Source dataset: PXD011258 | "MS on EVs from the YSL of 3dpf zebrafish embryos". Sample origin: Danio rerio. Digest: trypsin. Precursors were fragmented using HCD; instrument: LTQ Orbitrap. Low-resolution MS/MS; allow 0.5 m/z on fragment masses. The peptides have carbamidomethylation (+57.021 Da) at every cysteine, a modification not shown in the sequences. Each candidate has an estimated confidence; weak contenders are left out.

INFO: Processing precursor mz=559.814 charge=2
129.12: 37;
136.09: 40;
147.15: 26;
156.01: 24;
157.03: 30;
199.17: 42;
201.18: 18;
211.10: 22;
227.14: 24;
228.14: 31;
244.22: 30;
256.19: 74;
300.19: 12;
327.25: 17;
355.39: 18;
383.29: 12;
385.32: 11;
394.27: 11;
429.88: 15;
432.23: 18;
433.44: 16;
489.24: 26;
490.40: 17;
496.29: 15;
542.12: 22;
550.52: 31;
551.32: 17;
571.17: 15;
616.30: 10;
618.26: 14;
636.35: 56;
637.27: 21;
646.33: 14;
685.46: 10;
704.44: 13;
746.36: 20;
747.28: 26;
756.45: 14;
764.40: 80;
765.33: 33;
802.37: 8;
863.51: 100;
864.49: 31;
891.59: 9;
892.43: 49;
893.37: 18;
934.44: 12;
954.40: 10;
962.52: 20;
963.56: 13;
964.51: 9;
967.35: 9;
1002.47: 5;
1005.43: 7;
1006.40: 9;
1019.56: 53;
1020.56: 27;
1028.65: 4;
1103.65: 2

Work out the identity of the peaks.
147.15 y1+; 244.22 y2+; 432.23 y4+; 489.24 y5+; 636.35 y6+; 764.40 y7+; 863.51 y8+; 962.52 y9+; 1019.56 y10+; 157.03 b2+; 256.19 b3+; 355.39 b4+; 227.14 y2-NH3+; 746.36 y7-H2O+; 1002.47 y10-NH3+; 756.45 b8-H2O+; 129.12 a2+; 228.14 a3+; 327.25 a4+ or y3-H2O+; 550.52 precursor-H2O++; 637.27 y6+ isotope; 765.33 y7+ isotope; 864.49 y8+ isotope; 963.56 y9+ isotope; 1020.56 y10+ isotope

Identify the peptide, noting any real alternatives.
  VGVVQFGSTPK	99%